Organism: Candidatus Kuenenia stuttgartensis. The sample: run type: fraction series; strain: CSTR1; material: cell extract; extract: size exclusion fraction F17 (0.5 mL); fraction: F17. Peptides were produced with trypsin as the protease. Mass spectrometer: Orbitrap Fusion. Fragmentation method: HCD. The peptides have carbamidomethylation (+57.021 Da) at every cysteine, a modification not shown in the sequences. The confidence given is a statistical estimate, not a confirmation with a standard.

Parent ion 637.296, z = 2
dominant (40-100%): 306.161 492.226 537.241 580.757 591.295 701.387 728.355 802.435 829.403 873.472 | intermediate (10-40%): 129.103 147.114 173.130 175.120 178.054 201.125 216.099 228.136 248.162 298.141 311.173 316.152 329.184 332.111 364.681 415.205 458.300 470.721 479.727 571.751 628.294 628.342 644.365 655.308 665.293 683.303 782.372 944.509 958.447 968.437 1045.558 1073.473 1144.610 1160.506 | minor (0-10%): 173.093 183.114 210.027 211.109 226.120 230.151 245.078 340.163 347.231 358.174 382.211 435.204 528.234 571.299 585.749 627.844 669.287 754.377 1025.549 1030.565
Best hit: LSDETHVGEMR
Certainty: 0.99
Mods: none | Calculated mass: 1272.5769 Da | Explained intensity: 63% | Bonds covered: 10 of 10 | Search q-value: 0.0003 | Protein match: LL-diaminopimelate aminotransferase (dapC, Q1Q3U7) | Taxon: Kuenenia stuttgartiensis | Residues the ladder does not order: none
Fragment matches: 175.12 [y1 +R], 306.16 [y2 +M], 435.20 [y3 +E], 492.23 [y4 +G], 591.30 [y5 +V], 728.36 [y6 +H], 364.68 [y6²⁺], 829.40 [y7 +T], 415.21 [y7²⁺], 958.45 [y8 +E], 479.73 [y8²⁺], 1073.47 [y9 +D], 537.24 [y9²⁺], 1160.51 [y10 +S], 580.76 [y10²⁺], 201.13 [b2 +LS], 316.15 [b3 +D], 683.30 [b6 +ETH], 782.37 [b7 +V], 968.44 [b9 +GE], 470.72 [y8-H2O²⁺], 571.75 [y10-H2O²⁺], 183.11 [b2-H2O], 298.14 [b3-H2O], 528.23 [b5-H2O], 665.29 [b6-H2O], 173.13 [a2], 655.31 [a6], 754.38 [a7], 628.29 [p-H2O²⁺], 245.08 [int DE], 332.11 [int SDE]